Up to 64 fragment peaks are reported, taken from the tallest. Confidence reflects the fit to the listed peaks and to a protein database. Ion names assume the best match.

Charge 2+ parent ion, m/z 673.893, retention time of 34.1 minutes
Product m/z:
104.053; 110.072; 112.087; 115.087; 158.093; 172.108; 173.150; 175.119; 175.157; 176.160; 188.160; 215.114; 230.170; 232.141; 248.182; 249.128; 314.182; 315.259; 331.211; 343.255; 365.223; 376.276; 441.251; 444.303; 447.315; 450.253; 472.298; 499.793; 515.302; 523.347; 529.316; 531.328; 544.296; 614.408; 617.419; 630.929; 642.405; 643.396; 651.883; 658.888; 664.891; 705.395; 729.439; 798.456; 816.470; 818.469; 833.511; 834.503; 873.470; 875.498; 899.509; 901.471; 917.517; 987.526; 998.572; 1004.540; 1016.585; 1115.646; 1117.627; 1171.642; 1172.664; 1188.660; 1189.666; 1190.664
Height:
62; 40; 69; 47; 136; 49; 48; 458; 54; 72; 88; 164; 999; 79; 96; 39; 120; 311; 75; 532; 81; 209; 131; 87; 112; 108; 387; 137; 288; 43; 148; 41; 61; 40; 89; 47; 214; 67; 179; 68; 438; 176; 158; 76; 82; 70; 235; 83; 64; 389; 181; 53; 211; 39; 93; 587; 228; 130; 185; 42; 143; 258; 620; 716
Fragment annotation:
112.087,imm R-NH3
158.093,y1-NH3+
175.119,y1+
215.114,y2-NH3+
230.170,intact tag
232.141,y2+
314.182,y3-NH3+
315.259,a1+
331.211,y3+
343.255,b1+
444.303,a2+
472.298,b2+
529.316,b3+
531.328,y5+
614.408,a4+
642.405,b4+
664.891,p-H2O++
705.395,y7+
729.439,b5+
798.456,b6-H2O+
816.470,b6+
818.469,y8+
875.498,y9+
899.509,b7-H2O+
917.517,b7+
998.572,b8-H2O+
1004.540,y10+
1016.585,b8+
1115.646,b9+
1172.664,b10+
Best hit: (+229.16)-IEGLSSTVVGR, 99%
Modifications: a TMT 6/10/11-plex tag on the N-terminus; Elemental formula: C55[13C]4H104N15[15N]O19; Calculated mass: 1345.7768 Da; Explained intensity: 60%; Protein match: BTB/POZ domain-containing protein 8 (Btbd8, D3YUB6); Residues: 643-653; Stretches of unproven order: none

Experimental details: This sample is of Mus musculus origin. Experimental condition: material: brain; tmt mix: wobbler and wild type; fraction: 12. Protease used: trypsin. Spectrometer: Q Exactive.